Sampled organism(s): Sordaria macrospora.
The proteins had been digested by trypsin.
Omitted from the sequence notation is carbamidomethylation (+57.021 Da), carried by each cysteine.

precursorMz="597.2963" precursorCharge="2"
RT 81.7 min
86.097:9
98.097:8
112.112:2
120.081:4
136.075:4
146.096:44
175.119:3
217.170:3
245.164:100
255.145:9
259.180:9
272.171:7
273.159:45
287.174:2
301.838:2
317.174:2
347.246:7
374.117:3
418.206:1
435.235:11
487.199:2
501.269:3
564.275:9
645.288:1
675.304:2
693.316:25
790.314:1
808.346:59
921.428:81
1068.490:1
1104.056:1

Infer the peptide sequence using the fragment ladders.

The 2+ precursor at m/z 597.2963 corresponds to a neutral mass of 1192.578 Da.

y series, read from the C-terminus, starting from water plus a proton (19.018):
y1 175.119: +156.101 = R
y2 272.171: +97.052 = P
y3 435.235: +163.064 = Y
y4 564.275: +129.040 = E
y5 693.316: +129.041 = E
y6 808.346: +115.030 = D
y7 921.428: +113.082 = L/I
y8 1068.490: +147.062 = F
From the last y ion to the intact peptide (MH+): 125.10 = V with the terminal +26.02

With a proton (1.007) as the starting point, the b ladder from the N-terminus reads:
b 273.159: +272.152 = residues left unassigned
b 501.269: +228.110 = possibly D + L/I, or E + V, or M + P

Calculated mass 1192.576 Da; matched peptide [Delta:H(2)C(2)]-VFIDEEYPR. The steps do not tell L from I, so the letters chosen there are not shown by the ladders.

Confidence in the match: strong
Marked peaks:
245.164 → a2
921.428 → y7
808.346 → y6
273.159 → b2
693.316 → y5
435.235 → y3
86.097 → imm L/I
564.275 → y4
255.145 → b2-H2O
98.097 → a1
272.171 → y2
120.081 → imm F
136.075 → imm Y
175.119 → y1
501.269 → b4
374.117 → int. DEE
675.304 → y5-H2O
487.199 → int. IDEE
418.206 → y3-NH3
1068.490 → y8